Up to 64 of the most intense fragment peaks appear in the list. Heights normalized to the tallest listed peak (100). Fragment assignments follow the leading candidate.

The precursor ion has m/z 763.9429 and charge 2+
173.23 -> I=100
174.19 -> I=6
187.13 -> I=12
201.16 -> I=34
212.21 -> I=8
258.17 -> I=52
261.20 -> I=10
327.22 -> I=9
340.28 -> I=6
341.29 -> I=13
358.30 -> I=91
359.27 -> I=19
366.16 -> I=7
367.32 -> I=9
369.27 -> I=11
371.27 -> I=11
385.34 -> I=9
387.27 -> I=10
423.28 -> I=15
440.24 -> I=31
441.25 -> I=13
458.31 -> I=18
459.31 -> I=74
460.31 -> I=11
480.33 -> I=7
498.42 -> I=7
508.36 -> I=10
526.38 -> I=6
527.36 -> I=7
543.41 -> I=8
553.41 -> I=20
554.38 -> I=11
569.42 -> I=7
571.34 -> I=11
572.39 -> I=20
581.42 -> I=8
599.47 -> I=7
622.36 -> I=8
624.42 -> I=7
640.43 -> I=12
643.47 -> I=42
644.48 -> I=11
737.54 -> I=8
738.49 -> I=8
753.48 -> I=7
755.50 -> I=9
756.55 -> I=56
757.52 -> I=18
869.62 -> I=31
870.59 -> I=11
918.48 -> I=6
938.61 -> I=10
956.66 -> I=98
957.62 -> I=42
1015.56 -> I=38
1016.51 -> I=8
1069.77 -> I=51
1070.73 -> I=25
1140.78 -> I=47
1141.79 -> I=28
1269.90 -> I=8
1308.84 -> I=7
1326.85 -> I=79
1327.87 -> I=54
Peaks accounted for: 261.20 (y_2 +NK), 358.30 (y_3 +P), 459.31 (y_4 +T), 572.39 (y_5 +L), 643.47 (y_6 +A), 756.55 (y_7 +L), 869.62 (y_8 +I), 956.66 (y_9 +S), 1069.77 (y_10 +L), 1140.78 (y_11 +A), 1269.90 (y_12 +E), 1326.85 (y_13 +G), 201.16 (b_2 +SI), 258.17 (b_3 +G), 387.27 (b_4 +E), 458.31 (b_5 +A), 571.34 (b_6 +L), 340.28 (y_3-H2O), 341.29 (y_3-NH3), 938.61 (y_9-H2O), 526.38 (y_10-H2O++), 1308.84 (y_13-H2O), 369.27 (b_4-H2O), 440.24 (b_5-H2O), 553.41 (b_6-H2O), 640.43 (b_7-H2O), 753.48 (b_8-H2O), 173.23 (a_2), 543.41 (a_6), 460.31 (y_4 13C), 644.48 (y_6 13C), 757.52 (y_7 13C), 870.59 (y_8 13C), 957.62 (y_9 13C), 1070.73 (y_10 13C), 1141.79 (y_11 13C), 1327.87 (y_13 13C)
Interpretation: SIGEALSILALTPNK
Probability correct: 0.99
Runners-up: none close
Monoisotopic mass: 1525.8716 Da
Error: -0.2 ppm
Matched intensity: 81%
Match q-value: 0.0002
Observed mass: 1525.871 Da
Residues whose order the peaks leave open: S1-I2, N14-K15

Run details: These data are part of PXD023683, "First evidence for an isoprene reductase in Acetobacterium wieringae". The sample: organism: enrichment culture (Acetobacterium wieringae and Comamonas sp.); material: cells; medium: H2/bicarbonate minimal medium; treatment: no isoprene; time: 10 days. Digestion was done with trypsin. Fragmentation was carried out by HCD, with Orbitrap Fusion Lumos as the instrument. Low-resolution MS/MS; allow 0.5 m/z on fragment masses.